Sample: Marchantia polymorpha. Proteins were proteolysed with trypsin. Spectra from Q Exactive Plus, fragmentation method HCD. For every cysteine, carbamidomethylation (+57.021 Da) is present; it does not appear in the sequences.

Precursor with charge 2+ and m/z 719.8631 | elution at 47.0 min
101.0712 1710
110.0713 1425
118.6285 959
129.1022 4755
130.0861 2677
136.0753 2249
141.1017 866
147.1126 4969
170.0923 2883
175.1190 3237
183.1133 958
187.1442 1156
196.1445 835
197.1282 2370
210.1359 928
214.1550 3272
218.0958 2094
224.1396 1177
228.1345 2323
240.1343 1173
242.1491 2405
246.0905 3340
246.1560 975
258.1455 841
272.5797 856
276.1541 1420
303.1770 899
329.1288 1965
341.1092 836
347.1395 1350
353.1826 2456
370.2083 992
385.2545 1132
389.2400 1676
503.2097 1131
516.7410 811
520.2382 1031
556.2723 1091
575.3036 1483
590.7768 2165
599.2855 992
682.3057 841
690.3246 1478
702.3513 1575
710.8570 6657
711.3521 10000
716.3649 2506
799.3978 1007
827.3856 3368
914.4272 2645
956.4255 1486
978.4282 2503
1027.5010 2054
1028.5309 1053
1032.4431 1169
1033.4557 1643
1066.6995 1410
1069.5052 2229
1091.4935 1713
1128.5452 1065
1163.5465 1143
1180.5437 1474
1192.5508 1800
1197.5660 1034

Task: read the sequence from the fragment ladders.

Charge 2+ and m/z 719.8631 put the neutral mass of the precursor at 1437.712 Da.

y ladder, starting at 19.018 for water plus a proton, read from the C-terminus:
y1 147.1126: +128.0948 = K
y2 276.1541: +129.0415 = E
y3 389.2400: +113.0859 = L/I
y? 575.3036: +186.0636 = a gap that could be W, or A + D, or E + G
y? 690.3246: +115.0210 = D
y? 827.3856: +137.0610 = H
y? 956.4255: +129.0399 = E
y? 1069.5052: +113.0797 = L/I
y? 1197.5660: +128.0608 = Q
From the final y ion to the whole peptide (MH+): 241.15 = a gap that could be L/I + Q

b series read N-terminus first; origin at a proton (1.007):
b2 242.1491: +241.1418 = a gap that could be L/I + Q
b3 370.2083: +128.0592 = Q

These singly charged ions give only part of the sequence: [gap 241.1418]QLEHD[gap 186.0636]LEK. L stands for leucine or isoleucine, which have the same mass.

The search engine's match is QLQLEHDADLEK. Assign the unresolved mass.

QL accounts for the 241.1418 gap (calc. 241.143).
AD accounts for the 186.0636 gap (calc. 186.064).
Whole peptide: calculated 1437.710 Da, measured 1437.712.

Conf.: 0.99
Annotation: a1 at 101.0712, imm. H at 110.0713, y1-H2O at 129.1022, y1-NH3 at 130.0861, y1 at 147.1126, a2 at 214.1550, b2-H2O at 224.1396, b2 at 242.1491, y2-H2O at 258.1455, y2 at 276.1541, b3-NH3 at 353.1826, b3 at 370.2083, y3 at 389.2400, b9-H2O^2 at 516.7410, y5 at 575.3036, y10-NH3^2 at 590.7768, y10^2 at 599.2855, y6 at 690.3246, parent-H2O^2 at 710.8570, parent-NH3^2 at 711.3521, y7 at 827.3856, y8 at 956.4255, b9-NH3 at 1033.4557, y9 at 1069.5052, b10 at 1163.5465, y10-NH3 at 1180.5437, y10 at 1197.5660